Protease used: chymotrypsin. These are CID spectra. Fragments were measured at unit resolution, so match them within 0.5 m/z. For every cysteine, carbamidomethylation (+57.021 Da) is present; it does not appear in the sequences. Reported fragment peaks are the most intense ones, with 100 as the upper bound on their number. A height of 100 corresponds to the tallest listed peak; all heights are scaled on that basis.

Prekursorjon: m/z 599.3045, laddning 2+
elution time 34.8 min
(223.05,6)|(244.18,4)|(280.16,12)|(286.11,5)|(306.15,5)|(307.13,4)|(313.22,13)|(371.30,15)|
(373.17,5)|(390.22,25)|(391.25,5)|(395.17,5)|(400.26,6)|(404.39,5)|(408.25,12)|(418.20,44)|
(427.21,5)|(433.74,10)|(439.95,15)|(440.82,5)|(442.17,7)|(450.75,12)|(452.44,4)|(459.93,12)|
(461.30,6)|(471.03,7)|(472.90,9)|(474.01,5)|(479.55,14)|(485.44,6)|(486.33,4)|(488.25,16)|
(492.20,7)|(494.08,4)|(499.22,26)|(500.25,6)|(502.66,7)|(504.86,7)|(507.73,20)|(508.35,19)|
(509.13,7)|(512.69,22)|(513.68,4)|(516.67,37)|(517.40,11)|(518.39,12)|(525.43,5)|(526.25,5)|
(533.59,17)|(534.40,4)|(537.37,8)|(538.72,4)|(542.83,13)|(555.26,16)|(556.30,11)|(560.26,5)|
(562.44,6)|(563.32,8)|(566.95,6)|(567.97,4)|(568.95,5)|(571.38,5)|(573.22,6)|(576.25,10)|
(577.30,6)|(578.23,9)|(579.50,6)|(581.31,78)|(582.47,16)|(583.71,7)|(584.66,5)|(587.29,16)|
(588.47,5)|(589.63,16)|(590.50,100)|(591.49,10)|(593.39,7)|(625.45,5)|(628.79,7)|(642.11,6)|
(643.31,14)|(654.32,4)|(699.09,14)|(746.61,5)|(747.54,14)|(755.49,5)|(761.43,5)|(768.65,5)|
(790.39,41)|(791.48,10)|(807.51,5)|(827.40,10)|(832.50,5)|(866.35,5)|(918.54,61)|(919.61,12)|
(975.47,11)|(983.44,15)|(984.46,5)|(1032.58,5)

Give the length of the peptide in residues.
11 residues long.

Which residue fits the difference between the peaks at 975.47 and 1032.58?
The gap is 57.11, which matches glycine (G), residue mass 57.02.

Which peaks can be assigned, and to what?
precursor-H2O 2+: 590.50
b8: 918.54
b7: 790.39
b10 2+: 516.67
b4: 499.22
y4-H2O: 390.22
y5: 555.26
b9 2+: 488.25
y9: 983.44
b3: 371.30
b6: 643.31
y10 2+: 542.83
y4: 408.25
b8 M+1: 919.61
y3: 280.16
b9: 975.47
b7 M+1: 791.48
y8: 827.40
y2: 223.05
b4 M+1: 500.25
y9 M+1: 984.46
y4-H2O M+1: 391.25
b10: 1032.58

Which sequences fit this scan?
LTRQGSFQGGF (0.99)

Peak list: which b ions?
b3, b4, b6, b7, b8, b9 and b10.

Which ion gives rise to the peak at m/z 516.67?
At m/z 516.67: b10 2+, corresponding to the first 10 residues (LTRQGSFQGG), charge 2+.

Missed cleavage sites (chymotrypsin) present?
Yes: after L1 and F7 (2 in all).